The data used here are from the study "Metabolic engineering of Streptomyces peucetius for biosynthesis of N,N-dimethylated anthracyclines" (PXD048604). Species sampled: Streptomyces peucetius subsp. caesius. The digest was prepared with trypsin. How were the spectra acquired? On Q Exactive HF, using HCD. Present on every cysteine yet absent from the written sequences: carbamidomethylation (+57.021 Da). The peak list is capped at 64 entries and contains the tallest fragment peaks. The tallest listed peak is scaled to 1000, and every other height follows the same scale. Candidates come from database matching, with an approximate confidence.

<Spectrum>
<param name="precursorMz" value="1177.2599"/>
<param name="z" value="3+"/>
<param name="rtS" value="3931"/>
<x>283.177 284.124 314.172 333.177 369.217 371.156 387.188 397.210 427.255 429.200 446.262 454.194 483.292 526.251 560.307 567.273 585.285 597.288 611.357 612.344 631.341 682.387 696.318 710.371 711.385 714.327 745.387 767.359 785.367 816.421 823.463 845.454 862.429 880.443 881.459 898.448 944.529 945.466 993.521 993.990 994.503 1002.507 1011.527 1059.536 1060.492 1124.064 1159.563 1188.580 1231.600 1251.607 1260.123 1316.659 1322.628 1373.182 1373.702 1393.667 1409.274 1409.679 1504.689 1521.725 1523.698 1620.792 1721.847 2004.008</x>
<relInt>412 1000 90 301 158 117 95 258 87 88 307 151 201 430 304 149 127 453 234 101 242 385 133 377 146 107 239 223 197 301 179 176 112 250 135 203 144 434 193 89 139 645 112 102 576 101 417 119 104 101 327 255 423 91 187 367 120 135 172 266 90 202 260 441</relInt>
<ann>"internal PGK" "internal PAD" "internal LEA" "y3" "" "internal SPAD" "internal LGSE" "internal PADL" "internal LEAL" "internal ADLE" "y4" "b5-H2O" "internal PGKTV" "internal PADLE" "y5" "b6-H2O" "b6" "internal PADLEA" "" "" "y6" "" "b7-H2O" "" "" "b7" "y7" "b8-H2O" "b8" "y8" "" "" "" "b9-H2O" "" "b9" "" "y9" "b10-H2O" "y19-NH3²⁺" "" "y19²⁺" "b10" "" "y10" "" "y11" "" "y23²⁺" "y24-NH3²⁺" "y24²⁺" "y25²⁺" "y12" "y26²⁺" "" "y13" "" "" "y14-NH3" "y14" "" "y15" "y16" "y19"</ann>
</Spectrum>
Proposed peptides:
1. TSPADLEALLGSEIEPGKTVQAYVDEANANLGEK, probability 99%
Modifications: none
Chemical formula: C152H245N39O57
Monoisotopic mass: 3528.7472 Da
Mass error: +3.0 ppm
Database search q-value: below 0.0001
Measured neutral mass: 3528.758 Da
Residues the ladder does not order: T1-L6, S12-E15, P16-K18, G32-K34